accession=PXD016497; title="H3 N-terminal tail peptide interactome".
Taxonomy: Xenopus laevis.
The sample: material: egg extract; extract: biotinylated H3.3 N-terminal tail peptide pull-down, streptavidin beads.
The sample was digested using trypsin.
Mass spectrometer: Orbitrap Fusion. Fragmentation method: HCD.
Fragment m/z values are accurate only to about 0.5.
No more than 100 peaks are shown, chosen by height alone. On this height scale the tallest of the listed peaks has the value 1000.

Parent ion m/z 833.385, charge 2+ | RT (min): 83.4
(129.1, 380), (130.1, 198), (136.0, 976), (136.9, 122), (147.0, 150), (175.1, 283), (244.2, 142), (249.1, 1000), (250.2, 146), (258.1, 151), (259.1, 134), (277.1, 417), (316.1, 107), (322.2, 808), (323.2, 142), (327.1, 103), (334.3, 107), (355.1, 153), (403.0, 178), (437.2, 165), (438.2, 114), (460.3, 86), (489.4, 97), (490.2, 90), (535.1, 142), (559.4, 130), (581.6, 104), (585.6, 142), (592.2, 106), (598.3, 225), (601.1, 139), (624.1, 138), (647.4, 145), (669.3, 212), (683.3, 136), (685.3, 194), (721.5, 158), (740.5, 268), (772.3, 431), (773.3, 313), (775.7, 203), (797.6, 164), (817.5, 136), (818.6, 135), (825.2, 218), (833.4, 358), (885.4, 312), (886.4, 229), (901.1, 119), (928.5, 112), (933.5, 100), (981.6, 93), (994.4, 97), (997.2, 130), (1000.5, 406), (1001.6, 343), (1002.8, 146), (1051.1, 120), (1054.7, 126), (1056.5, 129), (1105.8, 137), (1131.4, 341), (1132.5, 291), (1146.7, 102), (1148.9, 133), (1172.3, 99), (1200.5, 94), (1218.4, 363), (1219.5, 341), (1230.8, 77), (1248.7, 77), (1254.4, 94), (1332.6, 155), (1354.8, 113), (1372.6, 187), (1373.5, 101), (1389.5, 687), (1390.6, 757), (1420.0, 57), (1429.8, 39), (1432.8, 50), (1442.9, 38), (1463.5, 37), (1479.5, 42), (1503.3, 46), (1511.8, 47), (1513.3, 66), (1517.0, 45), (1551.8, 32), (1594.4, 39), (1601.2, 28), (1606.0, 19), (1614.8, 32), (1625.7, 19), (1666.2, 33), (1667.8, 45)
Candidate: YLGNSMDLSTFDFR (high)
Chemical formula: C74H108N18O24S
Theoretical neutral mass: 1664.7505 Da
Precursor neutral mass: 1664.755 Da
Stretches of unproven order: Y1-L2, T10-F11
Assignments:
- 175.1: y1
- 249.1: a2
- 277.1: b2
- 316.1: b3-H2O
- 322.2: y2
- 334.3: b3
- 437.2: y3
- 535.1: b5
- 685.3: y5
- 772.3: y6
- 825.2: prec-NH3²⁺
- 885.4: y7
- 1000.5: y8
- 1131.4: y9
- 1132.5: y9 iso1
- 1200.5: y10-H2O
- 1218.4: y10
- 1219.5: y10 iso1
- 1332.6: y11
- 1389.5: y12
- 1463.5: a13